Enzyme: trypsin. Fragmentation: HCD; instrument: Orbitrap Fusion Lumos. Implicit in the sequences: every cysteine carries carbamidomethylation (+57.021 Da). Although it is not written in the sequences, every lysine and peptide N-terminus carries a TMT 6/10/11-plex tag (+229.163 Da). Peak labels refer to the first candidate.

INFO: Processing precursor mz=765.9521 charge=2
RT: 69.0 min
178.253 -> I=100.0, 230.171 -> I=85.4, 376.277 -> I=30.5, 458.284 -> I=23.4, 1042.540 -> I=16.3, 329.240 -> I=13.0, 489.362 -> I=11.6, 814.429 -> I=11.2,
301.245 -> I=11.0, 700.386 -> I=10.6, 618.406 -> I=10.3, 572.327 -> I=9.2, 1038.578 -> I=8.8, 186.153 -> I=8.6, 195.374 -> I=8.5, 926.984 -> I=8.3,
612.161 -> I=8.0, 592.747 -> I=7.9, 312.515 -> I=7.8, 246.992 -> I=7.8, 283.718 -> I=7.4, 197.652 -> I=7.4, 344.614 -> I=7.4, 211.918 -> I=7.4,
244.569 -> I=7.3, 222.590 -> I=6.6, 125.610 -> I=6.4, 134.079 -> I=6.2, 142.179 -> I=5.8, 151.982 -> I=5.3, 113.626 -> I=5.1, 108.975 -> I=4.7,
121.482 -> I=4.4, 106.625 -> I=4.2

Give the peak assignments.
376.277 -> y1 +K; 489.362 -> y2 +I; 618.406 -> y3 +E; 329.240 -> b1 +V; 458.284 -> b2 +E; 572.327 -> b3 +N; 700.386 -> b4 +Q; 814.429 -> b5 +N; 1042.540 -> b7 +VE; 301.245 -> a1; 230.171 -> tag ion

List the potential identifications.
#1 VENQNVEIK 0.99

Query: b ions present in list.
b1, b2, b3, b4, b5 and b7.

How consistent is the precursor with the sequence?
The mass error is +5.1 ppm, as the calculated m/z is 765.9482.